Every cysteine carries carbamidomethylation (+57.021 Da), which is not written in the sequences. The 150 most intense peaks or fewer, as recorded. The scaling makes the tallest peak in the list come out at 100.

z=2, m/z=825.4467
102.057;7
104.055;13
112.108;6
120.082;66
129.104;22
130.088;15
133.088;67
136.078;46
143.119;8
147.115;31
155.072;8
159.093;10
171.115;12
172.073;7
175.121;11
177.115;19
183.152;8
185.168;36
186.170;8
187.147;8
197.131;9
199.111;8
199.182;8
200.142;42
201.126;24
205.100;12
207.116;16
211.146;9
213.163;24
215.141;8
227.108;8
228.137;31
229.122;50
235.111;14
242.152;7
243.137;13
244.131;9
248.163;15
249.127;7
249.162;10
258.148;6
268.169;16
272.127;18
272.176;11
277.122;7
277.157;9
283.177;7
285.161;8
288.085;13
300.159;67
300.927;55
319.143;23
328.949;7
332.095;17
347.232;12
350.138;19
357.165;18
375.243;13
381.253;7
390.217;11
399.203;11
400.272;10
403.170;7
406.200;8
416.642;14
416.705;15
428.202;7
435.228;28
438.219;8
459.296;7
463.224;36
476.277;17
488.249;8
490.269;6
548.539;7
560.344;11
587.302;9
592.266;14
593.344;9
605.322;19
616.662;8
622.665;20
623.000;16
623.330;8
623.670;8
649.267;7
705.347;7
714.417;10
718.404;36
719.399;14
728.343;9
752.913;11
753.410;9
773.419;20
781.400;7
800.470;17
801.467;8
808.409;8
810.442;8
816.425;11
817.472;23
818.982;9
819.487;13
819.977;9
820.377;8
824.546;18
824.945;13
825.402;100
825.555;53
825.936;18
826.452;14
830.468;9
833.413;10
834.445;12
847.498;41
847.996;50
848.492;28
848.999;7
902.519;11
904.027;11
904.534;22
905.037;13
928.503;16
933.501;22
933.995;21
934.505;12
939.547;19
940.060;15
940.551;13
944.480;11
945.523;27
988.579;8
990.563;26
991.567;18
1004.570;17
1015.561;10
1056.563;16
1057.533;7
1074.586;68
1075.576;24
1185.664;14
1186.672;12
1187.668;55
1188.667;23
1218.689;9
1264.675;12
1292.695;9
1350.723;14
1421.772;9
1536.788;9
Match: IDAYLEQVIEEVTK (very high, 99%)
Calculated monoisotopic mass: 1648.8560 Da | Mass error: +13.9 ppm | Share of listed intensity explained: 29% | Bonds covered: 13 of 13 | Protein: PBP1A family penicillin-binding protein (RAK27_17680, A0AAW9JUG9) | Location: 297-310
Assigned peaks: y1 147.12; y2 248.16; y3 347.23; y4 476.28; y5 605.32; y6 718.40; y7 817.47; y8 945.52; y9 1074.59; y10 1187.67; y11 1350.72; y12 1421.77; y13 1536.79; b2 229.12; b3 300.16; b4 463.22; b6 705.35; b7 833.41; y1-H2O 129.10; y1-NH3 130.09; y5-H2O 587.30; y8-NH3 928.50; y9-H2O 1056.56; y9-NH3 1057.53; a2 201.13; a4 435.23; prec-H2O(2+) 816.43; int(DAY) 350.14; int(YLE) 406.20; imm E 102.06; imm Y 136.08; y10 isotope 1188.67

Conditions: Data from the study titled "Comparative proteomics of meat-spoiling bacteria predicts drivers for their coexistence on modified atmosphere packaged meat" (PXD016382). Experimental condition: material: bacterial cells; medium: meat simulation medium; time: exponential growth phase. enzyme=trypsin. Note that the data were acquired on Q Exactive HF-X with HCD fragmentation.